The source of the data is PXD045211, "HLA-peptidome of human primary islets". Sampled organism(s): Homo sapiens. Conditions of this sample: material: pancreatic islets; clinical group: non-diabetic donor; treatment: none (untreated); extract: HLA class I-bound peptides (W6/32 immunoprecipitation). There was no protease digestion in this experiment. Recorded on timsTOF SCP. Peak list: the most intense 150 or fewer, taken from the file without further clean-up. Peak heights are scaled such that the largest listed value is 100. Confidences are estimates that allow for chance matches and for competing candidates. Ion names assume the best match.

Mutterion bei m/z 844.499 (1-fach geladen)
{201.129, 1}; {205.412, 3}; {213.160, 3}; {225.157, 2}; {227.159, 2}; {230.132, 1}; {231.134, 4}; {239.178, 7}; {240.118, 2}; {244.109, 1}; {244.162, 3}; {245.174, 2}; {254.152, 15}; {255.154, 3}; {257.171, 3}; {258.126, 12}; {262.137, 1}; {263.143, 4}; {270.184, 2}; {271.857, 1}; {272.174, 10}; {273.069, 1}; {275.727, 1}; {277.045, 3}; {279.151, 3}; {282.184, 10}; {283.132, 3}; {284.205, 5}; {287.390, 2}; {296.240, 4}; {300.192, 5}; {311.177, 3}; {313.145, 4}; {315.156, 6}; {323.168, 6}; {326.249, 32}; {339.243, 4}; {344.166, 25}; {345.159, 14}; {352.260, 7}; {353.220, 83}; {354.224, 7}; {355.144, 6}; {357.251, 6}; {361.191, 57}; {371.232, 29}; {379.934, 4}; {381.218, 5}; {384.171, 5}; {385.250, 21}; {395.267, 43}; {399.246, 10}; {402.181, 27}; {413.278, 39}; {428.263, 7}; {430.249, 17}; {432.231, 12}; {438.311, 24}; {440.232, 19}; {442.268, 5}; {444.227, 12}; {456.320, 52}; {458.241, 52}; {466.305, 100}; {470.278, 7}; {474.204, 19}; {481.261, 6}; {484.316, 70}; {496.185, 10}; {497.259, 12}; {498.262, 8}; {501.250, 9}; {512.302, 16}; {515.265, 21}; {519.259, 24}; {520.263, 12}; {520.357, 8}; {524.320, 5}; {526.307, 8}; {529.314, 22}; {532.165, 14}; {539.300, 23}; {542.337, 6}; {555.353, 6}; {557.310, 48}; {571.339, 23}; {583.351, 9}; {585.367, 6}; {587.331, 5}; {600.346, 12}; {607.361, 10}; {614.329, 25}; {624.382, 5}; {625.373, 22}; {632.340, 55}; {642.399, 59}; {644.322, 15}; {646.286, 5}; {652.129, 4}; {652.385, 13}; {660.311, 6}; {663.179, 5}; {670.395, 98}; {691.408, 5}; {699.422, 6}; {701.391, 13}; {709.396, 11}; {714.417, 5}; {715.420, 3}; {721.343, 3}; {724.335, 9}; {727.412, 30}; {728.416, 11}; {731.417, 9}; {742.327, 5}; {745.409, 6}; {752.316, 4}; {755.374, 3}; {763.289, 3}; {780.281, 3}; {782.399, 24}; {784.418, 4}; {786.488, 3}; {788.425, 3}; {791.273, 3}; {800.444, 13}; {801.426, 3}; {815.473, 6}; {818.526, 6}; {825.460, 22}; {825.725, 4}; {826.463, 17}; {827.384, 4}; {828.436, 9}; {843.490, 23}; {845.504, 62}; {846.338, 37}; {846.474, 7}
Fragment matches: y3 +WGV = 361.191, y4 +A = 432.231, y5 +S = 519.259, y6 +L = 632.340, y7 +V = 731.417, b2 +IV = 213.160, b3 +L = 326.249, b4 +S = 413.278, b5 +A = 484.316, b6 +W = 670.395, b7 +G = 727.412, y5-H2O = 501.250, y6-H2O = 614.329, b4-H2O = 395.267, b5-H2O = 466.305, b6-H2O = 652.385, b7-H2O = 709.396, a5 = 456.320, a6 = 642.399, a7 = 699.422, int(VLS-H2O) = 282.184, int(VLS) = 300.192, int(SAW) = 345.159, int(VLSA) = 371.232, int(SAWG) = 402.181, int(LSAW) = 458.241, y5 iso1 = 520.263, b7 iso1 = 728.416
Candidates, best first:
* IVLSAWGV 0.99
Modified residues: none; Explained intensity: 46%; Species: Homo sapiens; Neutral mass: 843.492 Da; Stretches of unproven order: none